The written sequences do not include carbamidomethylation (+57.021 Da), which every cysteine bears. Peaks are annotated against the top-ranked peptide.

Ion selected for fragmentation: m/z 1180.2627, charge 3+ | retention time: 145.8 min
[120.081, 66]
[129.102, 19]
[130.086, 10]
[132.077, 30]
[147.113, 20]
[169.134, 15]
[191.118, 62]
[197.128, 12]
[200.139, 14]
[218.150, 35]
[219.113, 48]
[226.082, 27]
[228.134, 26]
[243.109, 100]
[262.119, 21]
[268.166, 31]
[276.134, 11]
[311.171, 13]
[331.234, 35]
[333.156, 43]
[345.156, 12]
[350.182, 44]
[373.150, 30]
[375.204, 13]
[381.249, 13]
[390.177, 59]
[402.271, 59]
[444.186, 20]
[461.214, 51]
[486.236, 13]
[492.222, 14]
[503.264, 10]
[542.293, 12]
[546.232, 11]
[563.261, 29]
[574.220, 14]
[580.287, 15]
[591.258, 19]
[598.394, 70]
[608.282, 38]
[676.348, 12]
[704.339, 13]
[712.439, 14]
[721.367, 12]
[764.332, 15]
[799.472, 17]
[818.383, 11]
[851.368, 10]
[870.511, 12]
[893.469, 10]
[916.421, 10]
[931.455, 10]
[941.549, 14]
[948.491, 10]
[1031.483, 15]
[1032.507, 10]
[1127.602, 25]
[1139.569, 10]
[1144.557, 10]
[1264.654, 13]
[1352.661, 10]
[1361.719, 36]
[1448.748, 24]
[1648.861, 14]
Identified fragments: Imm-F = 120.081, y1-H2O = 129.102, y1-NH3 = 130.086, y1 = 147.113, int(PV-CO) = 169.134, a2 = 191.118, int(PV) = 197.128, y2-H2O = 200.139, y2 = 218.150, b2 = 219.113, int(LN) = 228.134, int(NQ) = 243.109, int(FN) = 262.119, int(PVA) = 268.166, int(QF) = 276.134, int(NPV) = 311.171, y3 = 331.234, b3 = 333.156, int(FLN) = 375.204, int(PVAL) = 381.249, int(FNQ) = 390.177, y4 = 402.271, b4-NH3 = 444.186, b4 = 461.214, int(PHGEA) = 492.222, int(NQFL) = 503.264, int(PHGEAA) = 563.261, a5 = 580.287, b5-NH3 = 591.258, y6 = 598.394, b5 = 608.282, b6-NH3 = 704.339, y7 = 712.439, b6 = 721.367, y8 = 799.472, b7-NH3 = 818.383, y9 = 870.511, y18²⁺ = 893.469, y10 = 941.549, b8 = 948.491, b9-NH3 = 1032.507, y12 = 1127.602, y13 = 1264.654, y14 = 1361.719, y15 = 1448.748, y17 = 1648.861
Likeliest peptide: AFNQFLNLTNVAEQYHSISPHGEAASNPVALAK (99%)
Explained intensity: 81%
Source protein: Phosphoenolpyruvate carboxylase (ppc, B4F183)
Precursor neutral mass: 3537.766 Da
Order not fixed by the main ion series: A1-F2, N7-L8, T9-Y15, S17-I18, G22-E23, P28-V29

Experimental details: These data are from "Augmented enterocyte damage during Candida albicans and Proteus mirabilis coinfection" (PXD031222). Species in the dataset: Candida albicans and Proteus mirabilis HI4320. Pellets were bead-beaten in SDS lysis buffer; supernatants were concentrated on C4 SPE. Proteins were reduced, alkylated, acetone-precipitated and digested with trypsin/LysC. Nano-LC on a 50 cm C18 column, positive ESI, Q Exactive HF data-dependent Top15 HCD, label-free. Sample details: strain: HI4320; medium: KBM cell culture medium; treatment: none (unconditioned medium); time: 5 h. Enzyme used for proteolysis: trypsin. Data acquired on Q Exactive HF.